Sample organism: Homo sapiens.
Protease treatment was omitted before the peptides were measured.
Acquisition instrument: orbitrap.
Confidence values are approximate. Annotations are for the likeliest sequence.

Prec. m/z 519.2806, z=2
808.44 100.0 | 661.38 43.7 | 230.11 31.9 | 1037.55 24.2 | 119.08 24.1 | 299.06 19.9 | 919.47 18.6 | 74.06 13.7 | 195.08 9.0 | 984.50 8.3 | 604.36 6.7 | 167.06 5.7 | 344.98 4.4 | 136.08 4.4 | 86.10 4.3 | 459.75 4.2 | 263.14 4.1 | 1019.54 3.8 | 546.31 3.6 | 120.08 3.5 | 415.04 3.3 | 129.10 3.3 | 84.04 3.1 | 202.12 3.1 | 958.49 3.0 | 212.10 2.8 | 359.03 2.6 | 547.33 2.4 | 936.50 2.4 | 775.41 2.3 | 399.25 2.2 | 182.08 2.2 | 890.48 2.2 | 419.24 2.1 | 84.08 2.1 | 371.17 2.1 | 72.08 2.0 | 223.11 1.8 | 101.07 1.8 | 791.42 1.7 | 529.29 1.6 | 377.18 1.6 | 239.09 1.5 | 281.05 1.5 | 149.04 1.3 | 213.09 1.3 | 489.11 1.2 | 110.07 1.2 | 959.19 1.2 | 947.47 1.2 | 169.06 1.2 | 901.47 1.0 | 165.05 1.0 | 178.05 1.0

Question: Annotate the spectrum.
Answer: a(1) (74.06) | imm Q-NH3 (84.04) | imm K-NH3 (84.08) | imm Q (101.07) | imm F (120.08) | a(2) (202.12) | b(2)-H2O (212.10) | b(2)-NH3 (213.09) | b(2) (230.11) | y(2) (263.14) | b(3) (377.18) | int GGKR (399.25) | y(3) (419.24) | y(4) (547.33) | y(5) (604.36) | y(6) (661.38) | y(7)-NH3 (791.42) | y(7) (808.44) | y(8)-NH3 (919.47) | y(8) (936.50) | precursor (1037.55)

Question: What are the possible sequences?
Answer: {"TQFGGKRPF": "confident"}